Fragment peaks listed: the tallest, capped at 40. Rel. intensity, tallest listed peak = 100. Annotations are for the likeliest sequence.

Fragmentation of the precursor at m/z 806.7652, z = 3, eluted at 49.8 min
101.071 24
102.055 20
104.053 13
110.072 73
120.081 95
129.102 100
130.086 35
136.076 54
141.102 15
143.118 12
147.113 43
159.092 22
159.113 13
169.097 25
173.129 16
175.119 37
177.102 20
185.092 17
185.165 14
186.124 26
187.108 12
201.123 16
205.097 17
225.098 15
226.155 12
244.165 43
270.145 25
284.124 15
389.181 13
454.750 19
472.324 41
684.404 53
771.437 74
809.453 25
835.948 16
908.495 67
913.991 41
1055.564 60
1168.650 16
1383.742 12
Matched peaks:
y1 +R: 175.119
y4 +LAI: 472.324
y6 +PD: 684.404
y7 +S: 771.437
y8 +H: 908.495
y8^2: 454.750
y9 +F: 1055.564
y10 +I: 1168.650
y12 +SQ: 1383.742
y15^2 +TSV: 835.948
y17^2 +GV: 913.991
b2 +GF: 205.097
b4-H2O: 389.181
a2: 177.102
internal SV-CO: 159.113
internal SV-H2O: 169.097
internal VT-CO: 173.129
internal SP: 185.092
internal SV: 187.108
internal VT: 201.123
internal HS: 225.098
imm Q: 101.071
imm H: 110.072
imm F: 120.081
Peptide call: GFTTK(cam)GVTSVSQIFHSPDLAIR 75%

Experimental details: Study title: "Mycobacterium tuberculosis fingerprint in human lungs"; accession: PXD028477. Organisms in this study: Homo sapiens and Mycobacterium tuberculosis H37Rv. Experimental condition: material: exhaled breath condensate; extract: total protein, trypsin digest. Proteins were subjected to digestion with trypsin. Acquisition instrument: Q Exactive HF-X.